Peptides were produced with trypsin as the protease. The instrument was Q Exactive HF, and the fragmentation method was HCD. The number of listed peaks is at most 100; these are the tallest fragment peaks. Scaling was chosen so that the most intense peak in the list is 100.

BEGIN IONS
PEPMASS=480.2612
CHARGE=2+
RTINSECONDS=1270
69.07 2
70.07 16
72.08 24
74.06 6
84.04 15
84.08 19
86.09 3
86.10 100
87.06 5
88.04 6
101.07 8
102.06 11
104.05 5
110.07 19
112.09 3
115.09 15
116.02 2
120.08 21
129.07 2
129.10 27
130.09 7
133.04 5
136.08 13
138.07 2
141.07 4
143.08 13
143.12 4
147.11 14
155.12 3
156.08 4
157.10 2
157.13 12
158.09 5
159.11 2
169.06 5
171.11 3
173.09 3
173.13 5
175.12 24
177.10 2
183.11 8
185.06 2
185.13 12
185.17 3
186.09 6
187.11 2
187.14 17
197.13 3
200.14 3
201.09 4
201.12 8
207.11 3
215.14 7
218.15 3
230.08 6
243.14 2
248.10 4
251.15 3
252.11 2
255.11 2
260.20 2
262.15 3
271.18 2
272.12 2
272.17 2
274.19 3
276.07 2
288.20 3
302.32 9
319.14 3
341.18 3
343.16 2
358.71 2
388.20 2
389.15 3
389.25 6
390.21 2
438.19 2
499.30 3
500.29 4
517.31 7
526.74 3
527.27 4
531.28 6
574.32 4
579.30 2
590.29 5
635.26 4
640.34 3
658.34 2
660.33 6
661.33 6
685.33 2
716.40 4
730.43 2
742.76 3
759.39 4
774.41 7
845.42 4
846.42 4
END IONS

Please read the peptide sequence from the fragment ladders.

The precursor at m/z 480.2612, charge 2+, has a neutral mass of 958.508 Da.

y ions in order from the C-terminus, measured from water plus a proton (19.018):
y1 175.12: +156.10 = R
y 531.28: +356.16 = residues left unassigned
y 660.33: +129.05 = E
y 759.39: +99.06 = V
y 846.42: +87.03 = S
Intact peptide (MH+) less the final y ion: 113.10 = L/I

The steps fix LSVE[356.16]R, where a mass stands for residues that they leave open. L = Leu or Ile.

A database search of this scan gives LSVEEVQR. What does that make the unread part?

356.16 = EVQ (calculated 356.170)
The peptide's calculated mass is 958.508 Da.

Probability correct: 0.90
Alternative assignments: SLLDENIR | 0.10
What each peak is, assuming the first: 72.08 Imm-V; 84.04 Imm-E-H2O; 86.10 Imm-L/I; 101.07 Imm-Q; 102.06 Imm-E; 112.09 Imm-R-NH3; 158.09 y1-NH3; 173.13 a2; 175.12 y1; 183.11 b2-H2O; 201.12 b2; 531.28 y4; 660.33 y5; 759.39 y6; 846.42 y7